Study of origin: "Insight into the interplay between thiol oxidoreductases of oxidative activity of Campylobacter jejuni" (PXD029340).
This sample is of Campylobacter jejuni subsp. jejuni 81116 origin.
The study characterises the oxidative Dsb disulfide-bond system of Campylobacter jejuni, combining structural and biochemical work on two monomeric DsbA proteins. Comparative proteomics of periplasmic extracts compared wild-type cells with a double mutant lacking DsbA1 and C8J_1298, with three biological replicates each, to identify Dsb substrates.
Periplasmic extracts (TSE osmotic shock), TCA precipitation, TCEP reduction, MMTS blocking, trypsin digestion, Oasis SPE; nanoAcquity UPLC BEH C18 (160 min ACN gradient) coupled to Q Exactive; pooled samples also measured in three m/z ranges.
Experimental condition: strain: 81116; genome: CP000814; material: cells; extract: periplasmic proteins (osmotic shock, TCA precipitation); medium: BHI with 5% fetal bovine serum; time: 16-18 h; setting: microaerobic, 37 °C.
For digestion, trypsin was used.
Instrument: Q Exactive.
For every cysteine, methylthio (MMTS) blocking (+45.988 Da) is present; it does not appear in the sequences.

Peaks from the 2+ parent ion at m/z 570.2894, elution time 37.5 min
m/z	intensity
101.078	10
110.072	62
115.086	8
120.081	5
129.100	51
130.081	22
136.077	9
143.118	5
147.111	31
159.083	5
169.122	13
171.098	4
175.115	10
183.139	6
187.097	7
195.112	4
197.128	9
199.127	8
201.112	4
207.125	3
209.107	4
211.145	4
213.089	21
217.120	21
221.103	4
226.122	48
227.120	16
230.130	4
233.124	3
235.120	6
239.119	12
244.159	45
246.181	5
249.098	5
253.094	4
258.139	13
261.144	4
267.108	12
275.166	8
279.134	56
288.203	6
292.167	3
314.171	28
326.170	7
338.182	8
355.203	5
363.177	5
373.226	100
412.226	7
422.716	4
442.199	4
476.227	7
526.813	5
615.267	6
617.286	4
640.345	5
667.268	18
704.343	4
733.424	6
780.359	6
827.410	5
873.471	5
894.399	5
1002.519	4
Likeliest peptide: HEADDVINVK (firm, 99%)
Chemical formula: C48H78N14O18; Share of listed intensity explained: 18%; Backbone bonds with an ion: 6 of 9; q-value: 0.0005; Measured neutral mass: 1138.564 Da; Residues whose order the peaks leave open: A3-V6
Assigned peaks: 110.07 = immonium H, 147.11 = y1, 246.18 = y2, 249.10 = b2-18, 267.11 = b2, 667.27 = b6, 780.36 = b7, 873.47 = y8, 894.40 = b8, 1002.52 = y9